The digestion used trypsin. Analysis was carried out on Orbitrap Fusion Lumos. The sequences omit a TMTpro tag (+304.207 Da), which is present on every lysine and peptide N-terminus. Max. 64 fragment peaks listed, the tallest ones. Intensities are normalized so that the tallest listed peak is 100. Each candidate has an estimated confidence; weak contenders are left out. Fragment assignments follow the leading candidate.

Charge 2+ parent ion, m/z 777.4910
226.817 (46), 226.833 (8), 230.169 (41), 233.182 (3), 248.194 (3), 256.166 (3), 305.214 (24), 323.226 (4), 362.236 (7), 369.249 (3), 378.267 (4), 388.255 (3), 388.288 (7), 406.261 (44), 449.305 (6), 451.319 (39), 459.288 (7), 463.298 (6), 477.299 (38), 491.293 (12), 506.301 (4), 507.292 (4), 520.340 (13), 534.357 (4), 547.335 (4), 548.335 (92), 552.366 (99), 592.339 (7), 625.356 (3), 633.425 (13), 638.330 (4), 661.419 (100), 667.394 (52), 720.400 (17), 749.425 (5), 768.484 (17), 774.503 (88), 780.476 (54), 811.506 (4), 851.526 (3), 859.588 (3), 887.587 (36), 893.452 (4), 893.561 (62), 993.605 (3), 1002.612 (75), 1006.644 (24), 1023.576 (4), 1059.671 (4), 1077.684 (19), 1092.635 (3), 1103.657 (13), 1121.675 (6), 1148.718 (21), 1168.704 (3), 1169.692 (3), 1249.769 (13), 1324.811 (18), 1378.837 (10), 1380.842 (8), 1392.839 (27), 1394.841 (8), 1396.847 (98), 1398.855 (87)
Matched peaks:
256.166 → internal AAI
305.214 → whole tag
369.249 → internal AAIL
378.267 → a1
406.261 → b1
449.305 → a2
451.319 → y1
459.288 → b2-H2O
477.299 → b2
520.340 → a3
534.357 → y2-H2O
548.335 → b3
552.366 → y2
633.425 → a4
661.419 → b4
667.394 → y3
768.484 → prec-H2O++
774.503 → b5
780.476 → y4
859.588 → a6
887.587 → b6
893.561 → y5
1002.612 → b7
1006.644 → y6
1059.671 → y7-H2O
1077.684 → y7
1103.657 → b8
1148.718 → y8
Assignment: TAAILLDTK (confidence 99%)
Monoisotopic mass: 1552.9685 Da
Precursor error: -0.7 ppm
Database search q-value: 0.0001
Precursor neutral mass: 1552.967 Da
Order not shown by the fragments: none